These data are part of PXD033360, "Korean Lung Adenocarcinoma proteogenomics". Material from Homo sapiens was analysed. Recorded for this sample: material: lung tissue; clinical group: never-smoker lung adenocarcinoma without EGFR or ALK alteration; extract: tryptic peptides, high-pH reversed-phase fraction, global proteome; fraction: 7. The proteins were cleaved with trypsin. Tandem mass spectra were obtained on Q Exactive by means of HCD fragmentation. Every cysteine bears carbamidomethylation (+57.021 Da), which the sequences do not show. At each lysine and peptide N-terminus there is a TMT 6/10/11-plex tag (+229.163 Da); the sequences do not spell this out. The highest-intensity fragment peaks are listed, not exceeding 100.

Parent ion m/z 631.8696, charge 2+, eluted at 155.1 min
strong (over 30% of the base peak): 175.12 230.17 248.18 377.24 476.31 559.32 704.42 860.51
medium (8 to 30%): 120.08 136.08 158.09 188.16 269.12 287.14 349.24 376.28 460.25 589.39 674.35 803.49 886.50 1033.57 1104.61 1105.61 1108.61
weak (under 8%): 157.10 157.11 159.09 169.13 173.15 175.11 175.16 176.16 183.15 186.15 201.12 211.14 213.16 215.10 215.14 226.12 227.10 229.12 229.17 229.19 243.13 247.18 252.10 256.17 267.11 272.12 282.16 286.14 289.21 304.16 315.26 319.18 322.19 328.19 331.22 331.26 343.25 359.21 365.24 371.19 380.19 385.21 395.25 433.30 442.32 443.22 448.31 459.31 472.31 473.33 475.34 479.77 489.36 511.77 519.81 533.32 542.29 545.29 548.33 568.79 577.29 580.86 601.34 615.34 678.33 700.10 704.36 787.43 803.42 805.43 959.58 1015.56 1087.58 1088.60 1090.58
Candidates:
- FVIDVGVER 0.99
Backbone bonds with an ion: 8 of 8 | Observed mass: 1261.725 Da | Stretches of unproven order: none
Explained peaks: {"120.08": "imm(F)", "157.10": "internal VG", "157.11": "y1-H2O", "158.09": "y1-NH3", "175.12": "y1", "201.12": "internal ID-CO", "213.16": "internal VI", "215.10": "internal DV", "229.12": "internal ID", "230.17": "tag ion", "256.17": "internal VGV", "272.12": "internal DVG", "286.14": "internal GVE", "287.14": "y2-NH3", "304.16": "y2", "328.19": "internal VID", "349.24": "a1", "371.19": "internal DVGV", "377.24": "b1", "385.21": "internal IDVG", "443.22": "y4-NH3", "448.31": "a2", "460.25": "y4", "476.31": "b2", "542.29": "y5-NH3", "559.32": "y5", "589.39": "b3", "674.35": "y6", "704.42": "b4", "787.43": "y7", "803.49": "b5", "860.51": "b6", "886.50": "y8", "959.58": "b7"}